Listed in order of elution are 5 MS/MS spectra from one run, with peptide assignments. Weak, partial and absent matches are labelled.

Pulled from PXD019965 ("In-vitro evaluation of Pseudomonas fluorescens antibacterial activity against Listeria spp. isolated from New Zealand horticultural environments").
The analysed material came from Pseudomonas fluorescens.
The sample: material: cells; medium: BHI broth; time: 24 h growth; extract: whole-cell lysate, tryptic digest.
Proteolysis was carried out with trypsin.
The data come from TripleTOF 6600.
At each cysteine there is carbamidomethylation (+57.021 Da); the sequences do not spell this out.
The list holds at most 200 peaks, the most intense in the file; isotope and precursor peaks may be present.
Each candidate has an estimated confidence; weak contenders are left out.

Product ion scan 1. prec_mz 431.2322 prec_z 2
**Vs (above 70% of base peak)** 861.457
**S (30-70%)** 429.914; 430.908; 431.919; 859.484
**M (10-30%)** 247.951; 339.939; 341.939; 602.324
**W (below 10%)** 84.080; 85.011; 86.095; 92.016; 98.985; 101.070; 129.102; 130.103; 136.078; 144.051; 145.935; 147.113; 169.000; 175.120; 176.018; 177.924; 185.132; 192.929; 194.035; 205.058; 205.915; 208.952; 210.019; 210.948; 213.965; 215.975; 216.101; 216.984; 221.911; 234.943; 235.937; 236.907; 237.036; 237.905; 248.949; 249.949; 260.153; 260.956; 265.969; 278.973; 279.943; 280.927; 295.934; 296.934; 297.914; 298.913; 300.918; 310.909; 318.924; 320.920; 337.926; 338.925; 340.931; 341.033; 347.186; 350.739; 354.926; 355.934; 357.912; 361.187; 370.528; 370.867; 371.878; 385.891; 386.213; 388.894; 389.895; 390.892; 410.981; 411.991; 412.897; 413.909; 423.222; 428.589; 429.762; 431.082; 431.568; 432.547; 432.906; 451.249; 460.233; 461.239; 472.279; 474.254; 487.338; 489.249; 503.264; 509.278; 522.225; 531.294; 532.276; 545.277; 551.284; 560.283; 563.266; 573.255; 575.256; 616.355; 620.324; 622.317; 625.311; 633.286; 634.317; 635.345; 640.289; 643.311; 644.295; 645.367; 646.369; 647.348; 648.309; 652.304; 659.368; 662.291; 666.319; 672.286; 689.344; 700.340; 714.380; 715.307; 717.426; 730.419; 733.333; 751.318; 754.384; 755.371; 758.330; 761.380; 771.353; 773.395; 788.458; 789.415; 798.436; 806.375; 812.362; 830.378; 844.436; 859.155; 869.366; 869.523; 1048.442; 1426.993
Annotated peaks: none made
Peptide: unknown
Neutral mass: 860.450 Da

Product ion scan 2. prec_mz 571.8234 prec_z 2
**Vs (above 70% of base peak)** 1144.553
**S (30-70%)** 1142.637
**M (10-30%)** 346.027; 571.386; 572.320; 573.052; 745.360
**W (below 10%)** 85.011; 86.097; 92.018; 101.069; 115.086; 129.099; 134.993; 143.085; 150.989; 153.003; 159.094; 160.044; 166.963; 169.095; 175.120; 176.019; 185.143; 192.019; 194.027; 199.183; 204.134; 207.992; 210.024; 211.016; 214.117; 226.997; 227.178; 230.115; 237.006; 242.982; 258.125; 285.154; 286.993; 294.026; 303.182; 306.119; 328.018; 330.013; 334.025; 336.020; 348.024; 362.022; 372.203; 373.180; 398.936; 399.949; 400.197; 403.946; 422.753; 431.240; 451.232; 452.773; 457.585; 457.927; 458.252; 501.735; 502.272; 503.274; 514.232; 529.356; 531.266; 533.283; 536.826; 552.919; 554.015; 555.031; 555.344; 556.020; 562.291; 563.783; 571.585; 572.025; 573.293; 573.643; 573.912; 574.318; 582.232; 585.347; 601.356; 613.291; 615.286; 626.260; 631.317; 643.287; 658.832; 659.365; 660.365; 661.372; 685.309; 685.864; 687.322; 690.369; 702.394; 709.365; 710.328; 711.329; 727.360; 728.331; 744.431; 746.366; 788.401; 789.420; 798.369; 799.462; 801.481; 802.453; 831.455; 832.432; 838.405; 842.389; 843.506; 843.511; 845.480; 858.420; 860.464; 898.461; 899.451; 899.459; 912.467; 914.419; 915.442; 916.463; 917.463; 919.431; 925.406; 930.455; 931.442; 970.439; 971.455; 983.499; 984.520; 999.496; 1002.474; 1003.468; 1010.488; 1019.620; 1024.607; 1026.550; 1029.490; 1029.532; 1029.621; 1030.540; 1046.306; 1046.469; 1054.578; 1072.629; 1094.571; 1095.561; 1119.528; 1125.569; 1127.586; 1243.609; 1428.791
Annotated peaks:
175.120,y1
531.266,y4
659.365,y5
788.401,y6
916.463,y7
1029.532,y8
227.178,b2
514.232,y4-NH3
898.461,y7-H2O
899.451,y7-NH3
199.183,a2
1142.637,parent
86.097,L/I immonium
101.069,Q immonium
660.365,y5 isotope
917.463,y7 isotope
1030.540,y8 isotope
Peptide: LLQEKPQMR, fairly confident
Formula: C49H87N15O14S
Calculated mass: 1141.6278 Da
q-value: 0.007
From protein: dTDP-4-dehydrorhamnose reductase (PFLU_0288, C3K5U3)
Organism: Pseudomonas fluorescens
Neutral mass: 1141.632 Da

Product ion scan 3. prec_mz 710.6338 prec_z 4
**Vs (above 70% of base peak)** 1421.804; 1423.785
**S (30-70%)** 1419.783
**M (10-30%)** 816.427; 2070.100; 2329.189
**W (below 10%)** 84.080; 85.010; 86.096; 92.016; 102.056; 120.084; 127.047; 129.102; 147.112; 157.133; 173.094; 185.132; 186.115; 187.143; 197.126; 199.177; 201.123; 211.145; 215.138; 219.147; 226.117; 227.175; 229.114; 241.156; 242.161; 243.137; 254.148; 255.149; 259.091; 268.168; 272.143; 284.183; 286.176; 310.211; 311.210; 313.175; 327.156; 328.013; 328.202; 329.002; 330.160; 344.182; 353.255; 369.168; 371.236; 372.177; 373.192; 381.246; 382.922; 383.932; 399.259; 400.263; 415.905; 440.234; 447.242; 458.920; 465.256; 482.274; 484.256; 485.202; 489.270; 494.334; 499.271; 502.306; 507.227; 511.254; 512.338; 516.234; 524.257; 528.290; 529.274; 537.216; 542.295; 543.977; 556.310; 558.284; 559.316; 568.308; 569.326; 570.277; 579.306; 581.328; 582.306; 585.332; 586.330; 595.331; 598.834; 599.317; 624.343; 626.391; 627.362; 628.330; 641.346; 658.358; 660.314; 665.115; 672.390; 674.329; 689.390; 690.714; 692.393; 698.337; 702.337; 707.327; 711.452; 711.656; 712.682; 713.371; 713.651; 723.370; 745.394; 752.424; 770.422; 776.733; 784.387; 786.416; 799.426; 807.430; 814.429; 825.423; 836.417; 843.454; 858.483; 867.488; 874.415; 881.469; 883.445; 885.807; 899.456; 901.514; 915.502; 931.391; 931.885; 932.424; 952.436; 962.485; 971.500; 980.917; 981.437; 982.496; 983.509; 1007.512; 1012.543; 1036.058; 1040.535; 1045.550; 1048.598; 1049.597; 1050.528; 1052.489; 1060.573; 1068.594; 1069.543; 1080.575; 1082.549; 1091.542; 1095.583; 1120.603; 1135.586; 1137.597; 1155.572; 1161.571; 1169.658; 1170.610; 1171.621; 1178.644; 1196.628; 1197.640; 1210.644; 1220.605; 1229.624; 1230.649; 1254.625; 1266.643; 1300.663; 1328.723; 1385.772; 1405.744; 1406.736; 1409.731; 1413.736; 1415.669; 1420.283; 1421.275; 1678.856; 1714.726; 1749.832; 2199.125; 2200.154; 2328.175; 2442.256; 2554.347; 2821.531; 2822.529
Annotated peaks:
502.306,y4
745.394,y7
816.427,y8
915.502,y9
1229.624,y12
1300.663,y13
1413.736,y14
581.328,y17^3
658.358,y20^3
2070.100,y21
690.714,y21^3
2199.125,y22
2328.175,y23
776.733,y23^3
814.429,y24^3
2554.347,y25
885.807,y26^3
185.132,b2
286.176,b3
399.259,b4
512.338,b5
770.422,b7
867.488,b8
1012.543,b20^2
599.317,y5-H2O
1155.572,y11-NH3
1091.542,y22-NH3^2
268.168,b3-H2O
381.246,b4-H2O
494.334,b5-H2O
752.424,b7-H2O
1080.575,b11-H2O
1409.731,b14-NH3
157.133,a2
372.177,internal-IEE
84.080,K-NH3 immonium
86.096,L/I immonium
102.056,E immonium
400.263,b4 isotope
Peptide: ALTLIEEPSSGSLKIAGQEVAGADKAQR, fairly confident; ALTLIEEPSSGSLKIAGQEVAGANKAER, doubtful
More than one sequence is compatible with the scan.
Formula: C121H207N35O43
Calculated mass: 2838.5087 Da
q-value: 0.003
Neutral mass: 2838.506 Da

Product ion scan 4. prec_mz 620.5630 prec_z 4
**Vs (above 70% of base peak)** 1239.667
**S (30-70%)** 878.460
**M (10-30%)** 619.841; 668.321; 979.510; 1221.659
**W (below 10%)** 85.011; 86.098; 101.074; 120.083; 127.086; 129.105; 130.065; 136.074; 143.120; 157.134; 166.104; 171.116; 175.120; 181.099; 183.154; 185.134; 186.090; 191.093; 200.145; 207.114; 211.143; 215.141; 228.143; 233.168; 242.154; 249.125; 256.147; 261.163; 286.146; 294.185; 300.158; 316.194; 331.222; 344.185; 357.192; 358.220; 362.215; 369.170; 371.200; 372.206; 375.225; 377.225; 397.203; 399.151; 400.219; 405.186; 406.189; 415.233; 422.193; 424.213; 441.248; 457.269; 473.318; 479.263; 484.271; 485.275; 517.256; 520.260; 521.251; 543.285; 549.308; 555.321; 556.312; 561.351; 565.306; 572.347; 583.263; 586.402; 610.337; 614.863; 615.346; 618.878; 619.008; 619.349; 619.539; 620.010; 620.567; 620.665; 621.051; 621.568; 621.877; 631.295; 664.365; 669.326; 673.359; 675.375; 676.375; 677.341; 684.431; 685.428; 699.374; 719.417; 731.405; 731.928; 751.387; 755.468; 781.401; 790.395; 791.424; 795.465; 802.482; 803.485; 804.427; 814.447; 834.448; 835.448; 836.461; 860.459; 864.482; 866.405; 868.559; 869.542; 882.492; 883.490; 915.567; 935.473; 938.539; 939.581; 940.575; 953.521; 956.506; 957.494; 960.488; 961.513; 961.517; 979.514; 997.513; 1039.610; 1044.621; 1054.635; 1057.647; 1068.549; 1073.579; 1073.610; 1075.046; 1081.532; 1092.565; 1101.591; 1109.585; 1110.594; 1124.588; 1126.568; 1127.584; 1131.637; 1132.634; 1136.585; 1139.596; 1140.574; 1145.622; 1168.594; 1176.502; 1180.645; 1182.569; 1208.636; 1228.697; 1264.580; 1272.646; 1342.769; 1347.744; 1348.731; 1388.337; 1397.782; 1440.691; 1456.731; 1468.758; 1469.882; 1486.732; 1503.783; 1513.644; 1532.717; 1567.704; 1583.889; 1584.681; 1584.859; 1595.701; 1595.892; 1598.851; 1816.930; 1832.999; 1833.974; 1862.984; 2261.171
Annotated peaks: none made
Peptide: unidentified
Neutral mass: 2478.223 Da
Some peaks fit a peptide that may have been co-isolated: VAAYDGLNRLF (2+), giving y6 719.417, y7 834.448, b9 960.488, y8 997.513, y9 1068.549, b10 1073.579

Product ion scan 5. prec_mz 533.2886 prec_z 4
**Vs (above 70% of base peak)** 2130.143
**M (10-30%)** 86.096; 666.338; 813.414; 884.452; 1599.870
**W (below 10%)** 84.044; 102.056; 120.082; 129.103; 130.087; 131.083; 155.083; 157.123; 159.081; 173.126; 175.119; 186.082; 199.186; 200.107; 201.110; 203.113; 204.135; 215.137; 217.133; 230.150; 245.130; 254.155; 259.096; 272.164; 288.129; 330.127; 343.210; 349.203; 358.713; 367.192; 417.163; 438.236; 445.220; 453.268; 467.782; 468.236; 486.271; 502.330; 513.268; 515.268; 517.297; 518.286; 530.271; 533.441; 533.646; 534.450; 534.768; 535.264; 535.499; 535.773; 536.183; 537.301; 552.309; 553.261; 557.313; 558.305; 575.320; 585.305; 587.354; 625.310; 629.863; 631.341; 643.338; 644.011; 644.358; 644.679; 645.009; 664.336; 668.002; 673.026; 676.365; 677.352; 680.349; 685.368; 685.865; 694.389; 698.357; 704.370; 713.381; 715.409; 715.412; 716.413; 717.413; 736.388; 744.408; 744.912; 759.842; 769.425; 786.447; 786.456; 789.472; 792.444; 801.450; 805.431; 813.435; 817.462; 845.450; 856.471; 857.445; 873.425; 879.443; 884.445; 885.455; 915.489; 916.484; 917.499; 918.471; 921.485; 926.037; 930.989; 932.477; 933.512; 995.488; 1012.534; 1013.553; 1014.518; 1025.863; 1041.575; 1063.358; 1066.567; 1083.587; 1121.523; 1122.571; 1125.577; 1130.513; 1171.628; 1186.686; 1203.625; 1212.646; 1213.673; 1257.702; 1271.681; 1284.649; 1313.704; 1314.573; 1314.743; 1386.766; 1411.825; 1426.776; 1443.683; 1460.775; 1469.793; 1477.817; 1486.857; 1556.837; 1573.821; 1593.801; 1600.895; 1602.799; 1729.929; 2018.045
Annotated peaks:
175.119,y1
537.301,y8^2
1186.686,y9
1257.702,y10
1386.766,y11
744.408,y12^2
1600.895,y13
1729.929,y14
644.011,y16^3
673.026,y17^3
272.164,b3
643.338,b6
873.425,b8
558.305,y4-NH3
685.368,y11-NH3^2
1469.793,y12-H2O
792.444,y13-NH3^2
856.471,y14-H2O^2
921.485,y15-NH3^2
254.155,b3-H2O
625.310,b6-H2O
173.126,a2
2130.143,parent
84.044,E-H2O immonium
86.096,L/I immonium
102.056,E immonium
120.082,F immonium
685.865,y11-NH3^2 isotope
Peptide: LSAEELTEALNEVRPFRR, fairly confident
Formula: C92H152N28O30
Calculated mass: 2129.1229 Da
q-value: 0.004
From protein: tRNA/tmRNA (uracil-C(5))-methyltransferase (trmA, Q9RHS9)
Organism: Pseudomonas fluorescens
Neutral mass: 2129.125 Da